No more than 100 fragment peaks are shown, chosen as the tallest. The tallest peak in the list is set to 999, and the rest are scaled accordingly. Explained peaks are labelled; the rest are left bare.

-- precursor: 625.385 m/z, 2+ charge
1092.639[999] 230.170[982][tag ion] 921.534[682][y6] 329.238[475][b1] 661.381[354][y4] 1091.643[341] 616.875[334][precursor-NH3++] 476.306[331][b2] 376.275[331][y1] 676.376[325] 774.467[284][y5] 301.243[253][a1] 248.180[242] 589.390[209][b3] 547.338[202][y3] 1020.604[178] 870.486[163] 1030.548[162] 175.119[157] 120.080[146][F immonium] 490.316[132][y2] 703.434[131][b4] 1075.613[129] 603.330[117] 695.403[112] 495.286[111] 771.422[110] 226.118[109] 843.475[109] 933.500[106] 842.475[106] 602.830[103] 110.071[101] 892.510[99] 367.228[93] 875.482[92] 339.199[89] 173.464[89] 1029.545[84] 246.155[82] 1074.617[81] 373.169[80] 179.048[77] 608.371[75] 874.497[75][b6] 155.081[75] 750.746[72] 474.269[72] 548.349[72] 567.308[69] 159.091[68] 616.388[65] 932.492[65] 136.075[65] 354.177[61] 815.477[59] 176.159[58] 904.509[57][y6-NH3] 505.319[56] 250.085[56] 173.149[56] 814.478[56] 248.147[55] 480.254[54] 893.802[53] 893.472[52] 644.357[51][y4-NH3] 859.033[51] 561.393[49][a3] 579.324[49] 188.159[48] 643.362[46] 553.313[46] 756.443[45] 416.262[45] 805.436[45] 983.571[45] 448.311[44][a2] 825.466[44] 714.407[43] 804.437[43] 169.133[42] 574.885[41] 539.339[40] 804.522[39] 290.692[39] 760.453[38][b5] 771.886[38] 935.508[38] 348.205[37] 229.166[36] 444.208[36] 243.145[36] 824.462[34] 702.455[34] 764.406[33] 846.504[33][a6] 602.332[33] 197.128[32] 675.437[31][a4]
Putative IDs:
  [TMT6plex]-VFLNGNK[TMT6plex] [0.99]
PTMs: a TMT 6/10/11-plex tag on the N-terminus and a TMT 6/10/11-plex tag on K7; Intensity explained: 42%; Backbone bonds with an ion: 6 of 6; Taxon: Chaetomium thermophilum; Measured neutral mass: 1248.755 Da; Residues the ladder does not order: none

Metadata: The sample under study is from Thermochaetoides thermophila. Conditions of this sample: strain: CGMCC 3.17990; material: mycelium; medium: CCM medium; time: 3 days growth; temperature: 30, 50 and 55 °C mixed in one TMT set; fraction: 11. Proteins were cut into peptides with trypsin. Mass spectrometer: Q Exactive Plus. Fragmentation method: HCD.